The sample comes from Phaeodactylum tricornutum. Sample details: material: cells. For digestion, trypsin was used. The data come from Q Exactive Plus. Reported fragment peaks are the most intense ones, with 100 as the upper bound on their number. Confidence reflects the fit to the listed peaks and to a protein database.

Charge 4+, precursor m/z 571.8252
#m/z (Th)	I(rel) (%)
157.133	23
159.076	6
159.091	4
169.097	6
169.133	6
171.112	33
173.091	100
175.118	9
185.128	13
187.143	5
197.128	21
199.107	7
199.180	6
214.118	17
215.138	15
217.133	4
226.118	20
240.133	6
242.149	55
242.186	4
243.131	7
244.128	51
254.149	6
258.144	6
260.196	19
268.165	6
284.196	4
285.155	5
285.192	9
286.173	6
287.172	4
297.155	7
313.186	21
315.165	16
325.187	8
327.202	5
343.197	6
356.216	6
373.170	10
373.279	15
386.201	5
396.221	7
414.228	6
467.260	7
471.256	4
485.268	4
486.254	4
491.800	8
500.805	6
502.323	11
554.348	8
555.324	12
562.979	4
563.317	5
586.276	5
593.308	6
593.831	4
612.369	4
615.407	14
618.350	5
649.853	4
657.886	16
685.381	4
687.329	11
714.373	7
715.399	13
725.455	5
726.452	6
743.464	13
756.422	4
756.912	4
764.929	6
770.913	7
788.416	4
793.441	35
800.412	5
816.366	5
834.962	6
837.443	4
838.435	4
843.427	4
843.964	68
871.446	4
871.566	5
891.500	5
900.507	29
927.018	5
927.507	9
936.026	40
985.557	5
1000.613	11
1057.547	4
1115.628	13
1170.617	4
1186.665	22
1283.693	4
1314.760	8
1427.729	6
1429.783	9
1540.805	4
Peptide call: TAAAVALTGVDKADEKQLELLK
ID confidence: 0.99
Formula: C100H174N26O34
Cleavages seen: 19 of 21
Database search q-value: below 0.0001
Protein's organism: Phaeodactylum tricornutum
Residues the ladder does not order: T1-A2, L21-K22
Fragment annotation: int AL-CO (157.133); int TG (159.076); int AV (171.112); b2+ (173.091); int AL (185.128); y3++ (187.143); int LT-H2O (197.128); int AAA (214.118); int LT (215.138); b3-H2O+ (226.118); int EK-H2O (240.133); int QL (242.149); y2-H2O+ (242.186); int LE (243.131); b3+ (244.128); int EK (258.144); y2+ (260.196); int ALT-H2O (268.165); int VAL (284.196); int ALT (286.173); a4+ (287.172); b4-H2O+ (297.155); int AAAV (313.186); b4+ (315.165); int VDK (343.197); int LEL (356.216); int DEK (373.170); y3+ (373.279); int EKQ (386.201); y10+++ (396.221); b6-H2O+ (467.260); b6+ (485.268); y8-H2O++ (491.800); y8++ (500.805); y4+ (502.323); y15+++ (562.979); y15+++ M+1 (563.317); y10++ (593.831); y5+ (615.407); y11++ (657.886); y12++ (715.399); y6-H2O+ (725.455); y6+ (743.464); b9+ (756.422); y13++ (764.929); y14++ (793.441); y15-H2O++ (834.962); y15++ (843.964); y7+ (871.566); y16-H2O++ (891.500); y16++ (900.507); y17-H2O++ (927.018); y17-NH3++ (927.507); y17++ (936.026); y18++ (985.557); y9+ (1115.628); y10+ (1186.665); y11+ (1314.760); y12+ (1429.783)